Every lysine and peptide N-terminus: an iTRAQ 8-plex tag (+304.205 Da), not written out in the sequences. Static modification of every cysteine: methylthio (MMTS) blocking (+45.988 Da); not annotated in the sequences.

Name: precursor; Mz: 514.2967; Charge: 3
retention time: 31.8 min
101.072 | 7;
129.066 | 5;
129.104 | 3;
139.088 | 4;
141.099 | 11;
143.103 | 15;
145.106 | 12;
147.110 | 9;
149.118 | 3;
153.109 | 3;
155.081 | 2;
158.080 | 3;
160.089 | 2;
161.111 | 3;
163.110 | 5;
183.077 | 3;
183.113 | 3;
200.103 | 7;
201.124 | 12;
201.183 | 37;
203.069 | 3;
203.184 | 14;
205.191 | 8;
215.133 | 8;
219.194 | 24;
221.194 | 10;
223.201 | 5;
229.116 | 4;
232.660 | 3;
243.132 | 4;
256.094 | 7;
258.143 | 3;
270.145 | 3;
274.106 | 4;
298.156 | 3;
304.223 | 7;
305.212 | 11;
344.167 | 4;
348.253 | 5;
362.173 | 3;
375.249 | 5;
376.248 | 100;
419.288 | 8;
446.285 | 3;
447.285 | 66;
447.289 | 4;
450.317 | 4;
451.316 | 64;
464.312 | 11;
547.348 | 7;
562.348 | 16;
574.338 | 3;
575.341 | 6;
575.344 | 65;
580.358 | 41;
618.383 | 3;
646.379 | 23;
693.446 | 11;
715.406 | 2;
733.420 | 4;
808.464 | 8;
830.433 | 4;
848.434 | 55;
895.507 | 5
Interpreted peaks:
| m/z | ion |
|---|---|
| 451.32 | y1 +K |
| 580.36 | y2 +E |
| 693.45 | y3 +L |
| 808.46 | y4 +D |
| 895.51 | y5 +S |
| 376.25 | b1 +A |
| 447.29 | b2 +A |
| 575.34 | b3 +Q |
| 646.38 | b4 +A |
| 733.42 | b5 +S |
| 848.43 | b6 +D |
| 562.35 | y2-H2O |
| 715.41 | b5-H2O |
| 830.43 | b6-H2O |
| 348.25 | a1 |
| 419.29 | a2 |
| 547.35 | a3 |
| 618.38 | a4 |
| 200.10 | AQ internal |
| 201.12 | DL-CO internal |
| 229.12 | DL internal |
| 243.13 | LE internal |
| 305.21 | whole tag |
First choice: AAQASDLEK [secure]
Mods: only the fixed ones
Molecular formula: C52[13C]14H113N17[15N]2O22
Intensity explained: 58%
Bond coverage: 8 of 8
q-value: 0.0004
Species: Homo sapiens
Order not shown by the fragments: none

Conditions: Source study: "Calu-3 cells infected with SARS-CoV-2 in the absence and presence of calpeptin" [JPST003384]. Biological source: Homo sapiens. The sample: strain: Calu-3; material: cells. Digestion was done with trypsin. Analysis was carried out on TripleTOF 5600.